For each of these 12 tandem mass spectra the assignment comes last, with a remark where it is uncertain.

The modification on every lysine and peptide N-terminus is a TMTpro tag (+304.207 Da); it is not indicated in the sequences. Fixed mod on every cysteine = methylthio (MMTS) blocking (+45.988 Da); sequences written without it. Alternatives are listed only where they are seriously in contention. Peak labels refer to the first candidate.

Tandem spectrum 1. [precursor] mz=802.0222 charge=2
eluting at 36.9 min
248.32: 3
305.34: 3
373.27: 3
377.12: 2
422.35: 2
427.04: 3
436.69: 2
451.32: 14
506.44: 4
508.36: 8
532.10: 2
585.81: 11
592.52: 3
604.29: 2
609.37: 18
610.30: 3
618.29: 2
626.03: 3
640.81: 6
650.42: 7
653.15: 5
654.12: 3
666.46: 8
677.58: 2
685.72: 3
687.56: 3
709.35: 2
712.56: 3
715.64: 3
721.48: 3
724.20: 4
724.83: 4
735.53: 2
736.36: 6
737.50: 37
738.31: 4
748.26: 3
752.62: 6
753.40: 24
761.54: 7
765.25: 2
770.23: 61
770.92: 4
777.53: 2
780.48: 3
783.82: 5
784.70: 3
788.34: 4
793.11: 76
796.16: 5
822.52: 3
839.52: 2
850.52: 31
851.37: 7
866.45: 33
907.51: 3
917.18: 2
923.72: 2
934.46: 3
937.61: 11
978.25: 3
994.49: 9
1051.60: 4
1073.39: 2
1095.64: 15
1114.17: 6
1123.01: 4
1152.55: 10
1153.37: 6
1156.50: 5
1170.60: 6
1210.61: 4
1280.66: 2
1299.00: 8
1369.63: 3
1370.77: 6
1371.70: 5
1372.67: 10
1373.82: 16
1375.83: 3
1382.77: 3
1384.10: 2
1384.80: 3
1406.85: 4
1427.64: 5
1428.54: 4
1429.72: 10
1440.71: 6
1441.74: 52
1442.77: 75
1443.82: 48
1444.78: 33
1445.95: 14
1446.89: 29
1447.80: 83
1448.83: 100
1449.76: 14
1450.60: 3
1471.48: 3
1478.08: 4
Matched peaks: [(451.32, "y1"), (508.36, "y2"), (609.37, "y3"), (666.46, "y4"), (753.40, "y5"), (866.45, "y6"), (737.50, "b1"), (850.52, "b2"), (937.61, "b3"), (994.49, "b4"), (1095.64, "b5"), (1152.55, "b6"), (736.36, "y5-NH3"), (822.52, "a2"), (793.11, "precursor-H2O^2"), (610.30, "y3 isotope"), (738.31, "b1 isotope"), (851.37, "b2 isotope"), (1153.37, "b6 isotope")]
Match: KISGTGK
Conf.: high
Modifications: only the fixed ones
Calculated mass: 1602.0286 Da
Mass error: +0.8 ppm
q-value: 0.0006
Order taken from the database: none

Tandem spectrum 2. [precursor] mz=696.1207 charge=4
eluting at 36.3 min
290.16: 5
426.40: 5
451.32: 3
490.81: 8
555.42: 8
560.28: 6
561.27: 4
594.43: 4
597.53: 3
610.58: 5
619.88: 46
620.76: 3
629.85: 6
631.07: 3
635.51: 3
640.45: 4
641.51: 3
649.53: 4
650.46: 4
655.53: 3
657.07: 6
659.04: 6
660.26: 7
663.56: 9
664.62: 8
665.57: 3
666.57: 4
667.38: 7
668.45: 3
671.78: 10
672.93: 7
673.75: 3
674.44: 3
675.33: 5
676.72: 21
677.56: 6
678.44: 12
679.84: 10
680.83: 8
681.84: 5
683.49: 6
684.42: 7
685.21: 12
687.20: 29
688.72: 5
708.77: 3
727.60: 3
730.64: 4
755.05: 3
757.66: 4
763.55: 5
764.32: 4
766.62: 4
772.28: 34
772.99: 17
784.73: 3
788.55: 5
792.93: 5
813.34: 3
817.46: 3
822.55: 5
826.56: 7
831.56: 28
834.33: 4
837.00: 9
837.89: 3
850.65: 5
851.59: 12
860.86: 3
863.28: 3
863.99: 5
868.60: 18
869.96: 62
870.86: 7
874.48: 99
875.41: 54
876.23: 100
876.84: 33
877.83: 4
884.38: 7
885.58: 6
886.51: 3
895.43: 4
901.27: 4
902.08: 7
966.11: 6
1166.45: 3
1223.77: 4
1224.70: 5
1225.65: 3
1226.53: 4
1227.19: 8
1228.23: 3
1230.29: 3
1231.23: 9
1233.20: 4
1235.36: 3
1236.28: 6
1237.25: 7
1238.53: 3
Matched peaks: [(290.16, "y2"), (851.59, "y4"), (1238.53, "y7"), (619.88, "y7^2"), (594.43, "b3"), (895.43, "b6"), (772.28, "b9^2"), (837.00, "b10^2"), (831.56, "b14^3"), (869.96, "b15^3")]
Match: TSTTAEKTDEEEKEDR
Conf.: high
Modifications: only the fixed ones
Calculated mass: 2780.4497 Da
Mass error: +1.4 ppm
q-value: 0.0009
Order taken from the database: T1-T3, T4-E6, K7-D9, K13-E14

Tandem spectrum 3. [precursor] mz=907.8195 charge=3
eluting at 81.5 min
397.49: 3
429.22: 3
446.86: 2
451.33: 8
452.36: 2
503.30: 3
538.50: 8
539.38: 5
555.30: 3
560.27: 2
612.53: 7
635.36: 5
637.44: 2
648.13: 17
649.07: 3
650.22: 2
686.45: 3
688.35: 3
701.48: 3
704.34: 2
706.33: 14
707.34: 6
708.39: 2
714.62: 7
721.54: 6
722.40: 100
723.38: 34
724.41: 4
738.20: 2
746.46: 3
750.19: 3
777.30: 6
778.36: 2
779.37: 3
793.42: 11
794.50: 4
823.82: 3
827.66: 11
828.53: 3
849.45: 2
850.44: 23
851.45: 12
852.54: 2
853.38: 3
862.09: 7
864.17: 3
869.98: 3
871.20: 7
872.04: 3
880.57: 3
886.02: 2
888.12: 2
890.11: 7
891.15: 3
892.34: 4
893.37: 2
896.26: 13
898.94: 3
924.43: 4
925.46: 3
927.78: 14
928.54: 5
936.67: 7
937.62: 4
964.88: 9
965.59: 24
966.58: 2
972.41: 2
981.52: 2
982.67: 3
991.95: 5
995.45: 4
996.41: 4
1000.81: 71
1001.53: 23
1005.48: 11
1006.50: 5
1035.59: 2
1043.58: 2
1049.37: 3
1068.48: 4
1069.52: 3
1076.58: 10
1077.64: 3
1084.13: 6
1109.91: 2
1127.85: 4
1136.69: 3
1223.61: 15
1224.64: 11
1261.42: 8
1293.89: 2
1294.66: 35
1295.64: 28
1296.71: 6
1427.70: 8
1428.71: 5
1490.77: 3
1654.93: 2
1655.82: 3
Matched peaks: [(451.33, "y1"), (538.50, "y2"), (722.40, "y4"), (793.42, "y5"), (850.44, "y6"), (981.52, "y7"), (1068.48, "y8"), (1427.70, "y11"), (892.34, "b7"), (1005.48, "b8"), (1076.58, "b9"), (1223.61, "b10"), (1294.66, "b11"), (648.13, "b11^2"), (1490.77, "b13"), (827.66, "b14^2"), (964.88, "b17^2"), (1000.81, "b18^2"), (704.34, "y4-H2O"), (452.36, "y1 isotope"), (723.38, "y4 isotope"), (794.50, "y5 isotope"), (851.45, "y6 isotope"), (893.37, "b7 isotope"), (1006.50, "b8 isotope"), (1069.52, "y8 isotope"), (1077.64, "b9 isotope"), (1224.64, "b10 isotope"), (1295.64, "b11 isotope"), (1428.71, "y11 isotope")]
Match: VGSTDAGIAFAPVYSMGAPSSK
Conf.: high
Modifications: only the fixed ones
Calculated mass: 2720.4340 Da
Mass error: +1.0 ppm
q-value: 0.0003
Order taken from the database: V1-G7, P12-V13, P19-S20

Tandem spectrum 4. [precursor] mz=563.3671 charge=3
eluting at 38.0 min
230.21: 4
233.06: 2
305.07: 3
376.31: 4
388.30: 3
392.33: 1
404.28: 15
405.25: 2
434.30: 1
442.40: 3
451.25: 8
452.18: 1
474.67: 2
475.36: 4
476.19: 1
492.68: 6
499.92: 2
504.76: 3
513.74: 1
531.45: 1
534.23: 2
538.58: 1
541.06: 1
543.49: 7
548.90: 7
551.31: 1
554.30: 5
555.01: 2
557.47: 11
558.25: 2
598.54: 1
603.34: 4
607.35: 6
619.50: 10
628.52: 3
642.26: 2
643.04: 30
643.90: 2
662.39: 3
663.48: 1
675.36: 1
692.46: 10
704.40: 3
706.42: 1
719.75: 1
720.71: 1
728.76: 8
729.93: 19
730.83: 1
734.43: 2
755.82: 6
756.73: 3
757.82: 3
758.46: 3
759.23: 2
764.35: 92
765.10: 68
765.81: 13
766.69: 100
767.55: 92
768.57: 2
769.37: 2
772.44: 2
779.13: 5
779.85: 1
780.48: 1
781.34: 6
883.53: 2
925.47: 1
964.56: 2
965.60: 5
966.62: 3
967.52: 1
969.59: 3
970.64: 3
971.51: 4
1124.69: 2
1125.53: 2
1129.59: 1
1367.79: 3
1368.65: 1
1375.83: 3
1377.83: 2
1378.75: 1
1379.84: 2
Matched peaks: [(451.25, "y1"), (442.40, "y2^2"), (543.49, "y4^2"), (607.35, "y5^2"), (643.04, "y6^2"), (404.28, "b1"), (475.36, "b2"), (603.34, "b3"), (704.40, "b4"), (619.50, "b6^2"), (376.31, "a1"), (557.47, "precursor-H2O^3"), (405.25, "b1 isotope"), (452.18, "y1 isotope"), (476.19, "b2 isotope")]
Match: VAQTTKK
Conf.: fairly high
Modifications: only the fixed ones
Calculated mass: 1687.0814 Da
Mass error: -1.1 ppm
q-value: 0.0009
Order taken from the database: none

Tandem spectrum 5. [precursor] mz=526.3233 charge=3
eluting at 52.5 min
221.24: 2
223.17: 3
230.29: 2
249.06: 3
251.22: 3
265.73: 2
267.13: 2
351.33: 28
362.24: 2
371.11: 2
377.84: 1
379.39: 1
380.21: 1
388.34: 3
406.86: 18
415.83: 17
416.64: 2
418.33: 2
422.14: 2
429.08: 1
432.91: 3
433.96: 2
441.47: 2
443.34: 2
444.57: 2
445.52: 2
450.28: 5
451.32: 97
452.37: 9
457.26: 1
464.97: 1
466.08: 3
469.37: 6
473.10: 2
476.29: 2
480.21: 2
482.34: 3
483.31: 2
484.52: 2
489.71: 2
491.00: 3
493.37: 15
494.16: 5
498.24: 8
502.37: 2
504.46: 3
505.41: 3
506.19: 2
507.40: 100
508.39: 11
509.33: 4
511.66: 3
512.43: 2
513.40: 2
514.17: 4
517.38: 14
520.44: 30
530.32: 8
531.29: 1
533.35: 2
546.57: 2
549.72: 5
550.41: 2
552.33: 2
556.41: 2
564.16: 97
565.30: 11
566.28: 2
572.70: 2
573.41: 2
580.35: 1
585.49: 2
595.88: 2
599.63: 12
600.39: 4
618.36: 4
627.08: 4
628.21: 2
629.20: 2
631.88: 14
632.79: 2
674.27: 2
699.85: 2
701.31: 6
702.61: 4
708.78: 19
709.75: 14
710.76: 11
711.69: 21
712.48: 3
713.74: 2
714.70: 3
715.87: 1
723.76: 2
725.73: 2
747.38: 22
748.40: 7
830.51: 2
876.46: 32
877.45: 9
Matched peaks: [(451.32, "y1"), (701.31, "y3"), (351.33, "y3^2"), (415.83, "y4^2"), (480.21, "y5^2"), (418.33, "b1"), (618.36, "b3"), (747.38, "b4"), (876.46, "b5"), (507.40, "b6^2"), (406.86, "y4-H2O^2"), (498.24, "b6-H2O^2"), (564.16, "b7^2 or y2"), (520.44, "precursor-H2O^3"), (452.37, "y1 isotope"), (748.40, "b4 isotope"), (877.45, "b5 isotope")]
Match: LSLEEHIK
Conf.: high
Modifications: only the fixed ones
Calculated mass: 1575.9481 Da
Mass error: -0.0 ppm
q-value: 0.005
Order taken from the database: S2-L3

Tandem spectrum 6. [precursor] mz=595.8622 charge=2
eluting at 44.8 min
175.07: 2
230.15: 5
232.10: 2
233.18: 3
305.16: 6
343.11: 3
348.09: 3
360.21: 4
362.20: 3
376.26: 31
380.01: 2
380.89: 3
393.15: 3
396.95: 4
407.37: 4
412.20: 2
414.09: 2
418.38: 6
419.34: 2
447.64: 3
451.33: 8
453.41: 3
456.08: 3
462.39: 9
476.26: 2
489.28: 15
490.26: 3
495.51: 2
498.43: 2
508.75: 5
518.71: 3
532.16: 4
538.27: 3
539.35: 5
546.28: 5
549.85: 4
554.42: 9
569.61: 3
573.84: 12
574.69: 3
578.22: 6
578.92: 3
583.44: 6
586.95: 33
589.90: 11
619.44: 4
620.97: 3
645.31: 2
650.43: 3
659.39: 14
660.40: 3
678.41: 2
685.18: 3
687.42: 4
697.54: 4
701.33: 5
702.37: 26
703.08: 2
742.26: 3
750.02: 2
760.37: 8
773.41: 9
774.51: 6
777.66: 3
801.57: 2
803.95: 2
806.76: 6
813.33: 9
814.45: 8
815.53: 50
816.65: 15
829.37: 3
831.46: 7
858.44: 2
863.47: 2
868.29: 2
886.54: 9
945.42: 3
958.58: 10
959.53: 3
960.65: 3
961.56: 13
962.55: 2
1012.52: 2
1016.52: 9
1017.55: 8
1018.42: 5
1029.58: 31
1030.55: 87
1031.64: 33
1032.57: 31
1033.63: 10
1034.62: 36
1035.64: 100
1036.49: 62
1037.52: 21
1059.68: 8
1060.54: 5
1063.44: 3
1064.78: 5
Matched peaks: [(175.07, "y1"), (360.21, "y3"), (532.16, "y5"), (645.31, "y6"), (702.37, "y7"), (815.53, "y8"), (376.26, "b1"), (489.28, "b2"), (546.28, "b3"), (659.39, "b4"), (760.37, "b5"), (831.46, "b6"), (1016.52, "b8"), (414.09, "y4-NH3"), (586.95, "precursor-H2O^2"), (490.26, "b2 isotope"), (660.40, "b4 isotope"), (816.65, "y8 isotope")]
Match: ALGLTANAR
Conf.: high
Modifications: only the fixed ones
Calculated mass: 1189.7104 Da
Mass error: -0.4 ppm
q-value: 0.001
Order taken from the database: N7-A8

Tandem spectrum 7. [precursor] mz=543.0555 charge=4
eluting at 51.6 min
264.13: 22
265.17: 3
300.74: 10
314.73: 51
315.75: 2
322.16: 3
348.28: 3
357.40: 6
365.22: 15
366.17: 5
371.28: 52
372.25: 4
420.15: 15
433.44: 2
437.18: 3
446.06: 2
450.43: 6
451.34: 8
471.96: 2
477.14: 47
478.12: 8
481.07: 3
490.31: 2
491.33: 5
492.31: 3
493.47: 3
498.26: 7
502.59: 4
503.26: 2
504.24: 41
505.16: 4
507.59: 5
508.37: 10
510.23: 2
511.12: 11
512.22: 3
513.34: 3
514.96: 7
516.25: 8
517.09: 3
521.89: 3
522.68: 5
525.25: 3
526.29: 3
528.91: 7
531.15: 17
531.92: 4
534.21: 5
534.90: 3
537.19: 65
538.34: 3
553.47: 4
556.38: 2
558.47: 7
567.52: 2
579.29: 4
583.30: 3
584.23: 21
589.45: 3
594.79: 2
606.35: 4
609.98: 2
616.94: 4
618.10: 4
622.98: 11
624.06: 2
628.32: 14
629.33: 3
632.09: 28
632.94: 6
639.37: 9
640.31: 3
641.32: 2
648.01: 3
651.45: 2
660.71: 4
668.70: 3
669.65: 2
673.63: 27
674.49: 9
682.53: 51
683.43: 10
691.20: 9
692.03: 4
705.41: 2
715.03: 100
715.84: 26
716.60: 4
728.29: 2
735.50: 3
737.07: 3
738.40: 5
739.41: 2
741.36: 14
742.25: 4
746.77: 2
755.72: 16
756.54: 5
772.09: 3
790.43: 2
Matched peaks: [(451.34, "y1"), (508.37, "y2"), (639.37, "y3"), (738.40, "y4"), (715.03, "y10^2"), (477.14, "y10^3"), (584.23, "y13^3"), (420.15, "b1"), (628.32, "b3"), (314.73, "b3^2"), (741.36, "b4"), (371.28, "b4^2"), (511.12, "b11^3"), (629.33, "b3 isotope"), (640.31, "y3 isotope"), (739.41, "y4 isotope"), (742.25, "b4 isotope")]
Match: DAHIPVVEEHVMGK
Conf.: high
Modifications: only the fixed ones
Calculated mass: 2168.1909 Da
Mass error: +0.9 ppm
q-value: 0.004
Order taken from the database: A2-H3, P5-H10

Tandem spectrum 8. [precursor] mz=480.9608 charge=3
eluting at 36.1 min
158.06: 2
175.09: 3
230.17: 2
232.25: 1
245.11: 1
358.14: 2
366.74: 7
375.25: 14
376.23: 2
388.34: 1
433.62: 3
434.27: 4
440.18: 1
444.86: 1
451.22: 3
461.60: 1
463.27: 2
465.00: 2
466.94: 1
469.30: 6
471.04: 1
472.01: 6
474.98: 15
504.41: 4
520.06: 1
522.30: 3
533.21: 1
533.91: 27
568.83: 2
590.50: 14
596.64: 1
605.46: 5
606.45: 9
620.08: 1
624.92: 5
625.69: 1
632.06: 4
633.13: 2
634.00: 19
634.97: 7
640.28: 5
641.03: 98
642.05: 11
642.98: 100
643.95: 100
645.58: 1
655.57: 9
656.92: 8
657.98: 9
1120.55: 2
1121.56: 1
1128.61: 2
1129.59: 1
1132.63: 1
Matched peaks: [(175.09, "y1"), (375.25, "y3"), (434.27, "b1"), (469.30, "b3^2"), (533.91, "b4^2"), (590.50, "b5^2"), (634.00, "b6^2"), (624.92, "b6-H2O^2"), (474.98, "precursor-H2O^3"), (376.23, "y3 isotope")]
Match: EKAELSR
Conf.: high
Modifications: only the fixed ones
Calculated mass: 1439.8593 Da
Mass error: +0.9 ppm
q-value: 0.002
Order taken from the database: K2-A3

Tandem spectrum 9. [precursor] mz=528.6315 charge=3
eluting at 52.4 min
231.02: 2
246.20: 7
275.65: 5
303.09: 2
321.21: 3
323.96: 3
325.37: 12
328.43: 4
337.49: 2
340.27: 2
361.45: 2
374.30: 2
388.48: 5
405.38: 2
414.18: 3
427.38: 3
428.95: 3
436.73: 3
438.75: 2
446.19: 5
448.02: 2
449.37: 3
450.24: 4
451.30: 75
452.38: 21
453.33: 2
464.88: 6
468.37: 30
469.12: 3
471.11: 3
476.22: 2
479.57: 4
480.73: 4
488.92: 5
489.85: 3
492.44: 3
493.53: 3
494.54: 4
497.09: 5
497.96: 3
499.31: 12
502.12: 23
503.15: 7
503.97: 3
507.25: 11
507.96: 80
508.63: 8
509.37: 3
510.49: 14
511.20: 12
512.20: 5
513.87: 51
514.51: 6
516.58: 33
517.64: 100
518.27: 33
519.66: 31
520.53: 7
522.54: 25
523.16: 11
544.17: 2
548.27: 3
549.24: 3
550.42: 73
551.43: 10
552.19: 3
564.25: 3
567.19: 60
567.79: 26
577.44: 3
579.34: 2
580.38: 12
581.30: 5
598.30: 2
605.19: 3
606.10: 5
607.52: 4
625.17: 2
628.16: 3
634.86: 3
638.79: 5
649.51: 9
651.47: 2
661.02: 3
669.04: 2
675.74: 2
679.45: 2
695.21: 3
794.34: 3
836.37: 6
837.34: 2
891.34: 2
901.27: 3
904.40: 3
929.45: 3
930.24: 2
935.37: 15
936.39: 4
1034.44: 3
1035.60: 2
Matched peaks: [(451.30, "y1"), (550.42, "y2"), (649.51, "y3"), (325.37, "y3^2"), (836.37, "b5"), (935.37, "b6"), (468.37, "b6^2"), (1034.44, "b7"), (517.64, "b7^2"), (567.19, "b8^2"), (452.38, "y1 isotope"), (551.43, "y2 isotope"), (837.34, "b5 isotope"), (936.39, "b6 isotope"), (1035.60, "b7 isotope")]
Match: ADDDDVVVK
Conf.: high
Modifications: only the fixed ones
Calculated mass: 1582.8699 Da
Mass error: +1.7 ppm
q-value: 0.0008
Order taken from the database: A1-D5

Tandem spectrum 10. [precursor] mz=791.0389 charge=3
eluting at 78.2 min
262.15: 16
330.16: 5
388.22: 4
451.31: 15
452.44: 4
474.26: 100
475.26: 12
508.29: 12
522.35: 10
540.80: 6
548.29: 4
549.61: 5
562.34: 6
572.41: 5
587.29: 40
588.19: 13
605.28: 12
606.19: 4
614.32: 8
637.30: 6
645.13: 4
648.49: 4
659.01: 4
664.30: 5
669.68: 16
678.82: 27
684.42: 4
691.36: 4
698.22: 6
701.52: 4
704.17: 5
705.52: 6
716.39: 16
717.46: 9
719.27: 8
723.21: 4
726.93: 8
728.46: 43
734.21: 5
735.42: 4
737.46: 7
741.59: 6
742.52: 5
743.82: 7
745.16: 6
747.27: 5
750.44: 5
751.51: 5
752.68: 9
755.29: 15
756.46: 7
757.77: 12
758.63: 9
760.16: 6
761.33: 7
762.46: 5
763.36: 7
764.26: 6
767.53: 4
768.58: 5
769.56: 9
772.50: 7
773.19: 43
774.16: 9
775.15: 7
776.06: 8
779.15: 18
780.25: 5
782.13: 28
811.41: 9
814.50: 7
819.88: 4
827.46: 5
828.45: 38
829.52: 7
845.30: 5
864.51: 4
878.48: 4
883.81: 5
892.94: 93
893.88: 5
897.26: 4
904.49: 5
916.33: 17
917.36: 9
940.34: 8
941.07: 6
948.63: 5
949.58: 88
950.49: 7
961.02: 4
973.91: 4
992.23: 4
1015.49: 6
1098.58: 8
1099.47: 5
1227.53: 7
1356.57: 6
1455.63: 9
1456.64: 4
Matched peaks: [(262.15, "y2"), (474.26, "y4"), (587.29, "y5"), (716.39, "y6"), (916.33, "y8"), (1015.49, "y9"), (508.29, "y9^2"), (637.30, "y11^2"), (664.30, "b3"), (811.41, "b4"), (940.34, "b5"), (1098.58, "b7"), (1227.53, "b8"), (1356.57, "b9"), (1455.63, "b10"), (728.46, "b10^2"), (828.45, "b12^2"), (892.94, "b13^2"), (949.58, "b14^2"), (678.82, "b9^2 or y12-H2O^2"), (475.26, "y4 isotope"), (588.19, "y5 isotope"), (717.46, "y6 isotope"), (917.36, "y8 isotope"), (1099.47, "b7 isotope"), (1456.64, "b10 isotope")]
Match: DMLM[Oxidation]EGTEEVEAELPDSR
Conf.: medium
Alternatives: DM[Oxidation]LMEGTEEVEAELPDSR, very low
Too few site-determining ions to place the modification firmly.

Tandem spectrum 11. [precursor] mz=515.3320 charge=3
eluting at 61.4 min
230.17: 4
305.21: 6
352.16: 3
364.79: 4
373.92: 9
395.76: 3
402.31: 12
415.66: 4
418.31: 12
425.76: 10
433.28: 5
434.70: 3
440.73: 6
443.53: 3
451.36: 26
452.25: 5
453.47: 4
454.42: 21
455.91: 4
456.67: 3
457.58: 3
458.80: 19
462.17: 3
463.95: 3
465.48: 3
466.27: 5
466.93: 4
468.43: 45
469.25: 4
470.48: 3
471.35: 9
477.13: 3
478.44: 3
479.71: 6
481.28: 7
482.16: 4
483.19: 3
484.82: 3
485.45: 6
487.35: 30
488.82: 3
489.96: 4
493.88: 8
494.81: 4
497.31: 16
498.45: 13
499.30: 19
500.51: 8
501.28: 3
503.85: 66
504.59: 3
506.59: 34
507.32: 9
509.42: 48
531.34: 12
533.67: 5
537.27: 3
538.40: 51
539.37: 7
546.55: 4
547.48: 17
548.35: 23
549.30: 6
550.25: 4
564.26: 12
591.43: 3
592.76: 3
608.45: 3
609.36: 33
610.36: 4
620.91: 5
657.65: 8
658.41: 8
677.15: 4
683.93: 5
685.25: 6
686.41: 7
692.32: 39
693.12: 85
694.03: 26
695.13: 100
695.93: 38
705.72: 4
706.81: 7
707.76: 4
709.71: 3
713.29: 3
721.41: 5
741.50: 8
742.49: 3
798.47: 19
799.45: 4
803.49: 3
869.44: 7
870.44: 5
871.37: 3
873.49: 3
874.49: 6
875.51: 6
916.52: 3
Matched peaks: [(451.36, "y1"), (538.40, "y2"), (609.36, "y3"), (373.92, "y4^2"), (803.49, "y5"), (402.31, "y5^2"), (916.52, "y6"), (458.80, "y6^2"), (507.32, "y7^2"), (564.26, "y8^2"), (418.31, "b1"), (531.34, "b2"), (741.50, "b4"), (798.47, "b5"), (468.43, "b6^2"), (503.85, "b7^2"), (547.48, "b8^2"), (509.42, "precursor-H2O^3"), (452.25, "y1 isotope"), (539.37, "y2 isotope"), (610.36, "y3 isotope"), (742.49, "b4 isotope"), (799.45, "b5 isotope")]
Match: LIPLGHASK
Conf.: high
Modifications: only the fixed ones
Calculated mass: 1542.9743 Da
Mass error: -0.1 ppm
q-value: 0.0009
Order taken from the database: none

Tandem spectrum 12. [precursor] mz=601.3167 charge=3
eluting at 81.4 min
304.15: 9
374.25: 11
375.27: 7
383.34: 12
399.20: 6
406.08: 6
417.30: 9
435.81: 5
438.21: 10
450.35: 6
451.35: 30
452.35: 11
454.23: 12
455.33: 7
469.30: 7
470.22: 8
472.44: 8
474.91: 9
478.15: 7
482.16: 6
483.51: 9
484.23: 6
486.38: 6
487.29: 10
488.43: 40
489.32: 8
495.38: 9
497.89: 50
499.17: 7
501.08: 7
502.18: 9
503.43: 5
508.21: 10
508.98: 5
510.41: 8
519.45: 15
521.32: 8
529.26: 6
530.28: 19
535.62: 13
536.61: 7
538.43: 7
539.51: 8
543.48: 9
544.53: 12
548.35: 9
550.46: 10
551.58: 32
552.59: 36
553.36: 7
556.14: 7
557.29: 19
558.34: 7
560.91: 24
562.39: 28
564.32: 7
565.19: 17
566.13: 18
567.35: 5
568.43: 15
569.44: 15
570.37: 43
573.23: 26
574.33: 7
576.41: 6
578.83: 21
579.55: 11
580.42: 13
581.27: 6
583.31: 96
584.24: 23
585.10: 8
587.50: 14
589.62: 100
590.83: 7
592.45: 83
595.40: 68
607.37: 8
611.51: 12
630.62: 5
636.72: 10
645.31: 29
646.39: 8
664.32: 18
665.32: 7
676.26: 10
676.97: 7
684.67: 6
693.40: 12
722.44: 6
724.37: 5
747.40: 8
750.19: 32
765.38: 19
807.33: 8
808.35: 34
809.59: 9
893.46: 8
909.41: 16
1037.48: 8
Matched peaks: [(304.15, "y2"), (417.30, "y3"), (530.28, "y4"), (645.31, "y5"), (808.35, "y6"), (909.41, "y7"), (1037.48, "y8"), (519.45, "y8^2"), (664.32, "b3"), (765.38, "b4"), (893.46, "b5"), (497.89, "b6^2"), (579.55, "b7^2"), (636.72, "b8^2"), (693.40, "b9^2"), (750.19, "b10^2"), (399.20, "y3-H2O"), (747.40, "b4-H2O"), (595.40, "precursor-H2O^3"), (646.39, "y5 isotope"), (665.32, "b3 isotope")]
Match: DMLTQTYDLIER
Conf.: high
Modifications: only the fixed ones
Calculated mass: 1800.9252 Da
Mass error: +1.7 ppm
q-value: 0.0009
Order taken from the database: D1-L3, E11-R12

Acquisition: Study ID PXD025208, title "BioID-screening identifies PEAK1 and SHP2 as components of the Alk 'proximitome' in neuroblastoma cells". The sample was prepared from Homo sapiens. The study used BioID proximity labelling to identify proteins near the receptor tyrosine kinase ALK in neuroblastoma cells. Cells expressing inducible ALK-BirA* fusions were stimulated with ALKAL ligands with or without the ALK inhibitor lorlatinib. Biotinylated proteins were pulled down and quantified by TMT multiplexing. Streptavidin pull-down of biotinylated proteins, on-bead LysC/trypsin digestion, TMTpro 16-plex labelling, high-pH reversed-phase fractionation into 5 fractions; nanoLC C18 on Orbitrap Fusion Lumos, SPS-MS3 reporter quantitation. The protease here was trypsin. Peptides were fragmented with CID and the spectra were recorded on Orbitrap Fusion Lumos. Fragments were measured at unit resolution, so match them within 0.5 m/z.